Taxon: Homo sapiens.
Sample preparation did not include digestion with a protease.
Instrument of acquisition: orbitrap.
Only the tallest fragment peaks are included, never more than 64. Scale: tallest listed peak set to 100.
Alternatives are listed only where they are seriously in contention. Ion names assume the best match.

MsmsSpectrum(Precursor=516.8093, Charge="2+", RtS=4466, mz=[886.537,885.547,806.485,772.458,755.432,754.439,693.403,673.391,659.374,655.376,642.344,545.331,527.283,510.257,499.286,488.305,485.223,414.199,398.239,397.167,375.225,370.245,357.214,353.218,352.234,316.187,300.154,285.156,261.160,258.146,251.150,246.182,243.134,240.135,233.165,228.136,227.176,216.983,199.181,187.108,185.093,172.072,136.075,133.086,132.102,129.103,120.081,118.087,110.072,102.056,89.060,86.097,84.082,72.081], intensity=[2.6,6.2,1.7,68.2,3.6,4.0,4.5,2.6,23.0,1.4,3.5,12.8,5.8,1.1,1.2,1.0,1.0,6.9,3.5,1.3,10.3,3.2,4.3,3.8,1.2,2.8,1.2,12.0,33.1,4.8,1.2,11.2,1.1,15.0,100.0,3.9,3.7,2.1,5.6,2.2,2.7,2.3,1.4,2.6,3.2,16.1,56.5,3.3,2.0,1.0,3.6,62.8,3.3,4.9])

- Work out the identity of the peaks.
  imm. V (72.081), imm. K-NH3 (84.082), imm. L/I (86.097), imm. E (102.056), y1 (118.087), imm. F (120.081), internal NG (172.072), internal II-CO (199.181), internal II (227.176), internal IN (228.136), a2 (233.165), internal EK-H2O (240.135), internal IE (243.134), y2 (246.182), internal EK (258.146), b2 (261.160), internal ING (285.156), internal GIE (300.154), y3-H2O (357.214), y3 (375.225), internal IING (398.239), internal NGIE (414.199), y4 (488.305), y5 (545.331), y6-NH3 (642.344), y6 (659.374), y7-NH3 (755.432), y7 (772.458), y8 (885.547)

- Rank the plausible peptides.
  FIINGIEKV (firm)